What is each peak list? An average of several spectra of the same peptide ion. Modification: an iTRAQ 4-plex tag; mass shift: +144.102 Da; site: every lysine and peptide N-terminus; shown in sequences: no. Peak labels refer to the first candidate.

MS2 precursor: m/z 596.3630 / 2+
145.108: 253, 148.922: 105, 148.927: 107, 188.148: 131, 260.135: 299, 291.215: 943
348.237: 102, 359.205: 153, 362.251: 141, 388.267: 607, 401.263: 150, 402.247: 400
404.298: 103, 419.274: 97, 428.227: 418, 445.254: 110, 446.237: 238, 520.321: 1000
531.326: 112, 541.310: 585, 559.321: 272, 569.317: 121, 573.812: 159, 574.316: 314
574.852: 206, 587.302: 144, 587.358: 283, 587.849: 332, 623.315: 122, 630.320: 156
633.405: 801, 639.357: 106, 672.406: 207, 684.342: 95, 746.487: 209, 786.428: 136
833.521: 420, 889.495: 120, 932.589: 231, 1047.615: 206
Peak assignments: 291.215 -> y(1) +K | 419.274 -> y(2) +Q | 520.321 -> y(3) +T | 633.405 -> y(4) +L | 746.487 -> y(5) +L | 833.521 -> y(6) +S | 932.589 -> y(7) +V | 260.135 -> b(1) +D | 359.205 -> b(2) +V | 446.237 -> b(3) +S | 559.321 -> b(4) +L | 672.406 -> b(5) +L | 401.263 -> y(2)-H2O | 402.247 -> y(2)-NH3 | 428.227 -> b(3)-H2O | 541.310 -> b(4)-H2O | 531.326 -> a(4) | 587.358 -> precursor-H2O^2 | 587.849 -> precursor-NH3^2 | 145.108 -> whole tag
Matches:
  DVSLLTQK, probability 99%
Modifications: only the fixed ones
Explained intensity: 69%
Bond coverage: 7 of 7

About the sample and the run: The sample was obtained from Plasmodium falciparum. These are HCD spectra.